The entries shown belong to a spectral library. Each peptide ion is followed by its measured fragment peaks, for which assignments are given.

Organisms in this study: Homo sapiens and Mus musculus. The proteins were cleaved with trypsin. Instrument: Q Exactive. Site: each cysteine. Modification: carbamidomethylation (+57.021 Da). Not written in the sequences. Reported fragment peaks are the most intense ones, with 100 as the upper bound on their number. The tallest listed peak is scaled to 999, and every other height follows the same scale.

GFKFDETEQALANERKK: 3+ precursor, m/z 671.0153
143.118 : 20
147.112 : 56 = y1
159.076 : 28
160.043 : 68
161.074 : 15
171.112 : 27
175.119 : 29
176.019 : 95
177.102 : 104 = a2
178.053 : 541
179.037 : 205
179.053 : 21
180.049 : 38
181.033 : 28
185.092 : 20
192.014 : 36
192.999 : 24
194.029 : 50
200.019 : 35
205.096 : 16 = b2
210.025 : 999
211.009 : 96
212.020 : 64
212.040 : 110
213.086 : 39
214.035 : 17
226.117 : 16
248.041 : 33
260.040 : 19
262.053 : 23
272.171 : 30
274.102 : 30
315.182 : 17 = b3-H2O
333.191 : 18 = b3
429.762 : 17 = y7²⁺
431.308 : 20 = y3
461.966 : 56
462.247 : 17 = b4-H2O
475.086 : 52
476.071 : 66
480.260 : 47 = b4
513.276 : 23
528.284 : 22 = internal-NERK
529.305 : 18 = y9²⁺
529.808 : 20 = y9²⁺ iso1
560.357 : 19 = y4
571.303 : 16
576.311 : 25
577.261 : 23 = b10²⁺
595.280 : 20 = b5
596.976 : 16
597.296 : 28
597.640 : 40
602.980 : 95 = y15³⁺
643.351 : 31
644.853 : 21
652.002 : 15 = y16³⁺
653.330 : 20
653.989 : 20
657.356 : 18 = y5-NH3
659.327 : 18
662.296 : 31
662.818 : 28
665.010 : 18 = prec-H2O³⁺
665.337 : 49 = prec-NH3³⁺
666.323 : 17
674.392 : 65 = y5
682.383 : 24
697.681 : 25
703.357 : 67
708.871 : 43 = y12²⁺
732.361 : 18
745.431 : 147 = y6
756.432 : 38
766.386 : 106 = y13²⁺
775.872 : 26
787.333 : 17
825.371 : 18 = b7
826.945 : 26
830.909 : 19 = y14-H2O²⁺
831.406 : 80 = y14-NH3²⁺
839.919 : 218 = y14²⁺
848.449 : 30
858.512 : 87 = y7
878.393 : 18
891.471 : 21
895.460 : 20 = y15-NH3²⁺
903.968 : 63 = y15²⁺
904.471 : 79 = y15²⁺ iso1
929.554 : 82 = y8
942.472 : 20
948.485 : 25
949.442 : 18
951.416 : 17
954.417 : 37 = b8
1025.544 : 25
1054.531 : 89
1057.607 : 39 = y9
1153.519 : 31 = b10
1304.641 : 17
Confidence: confident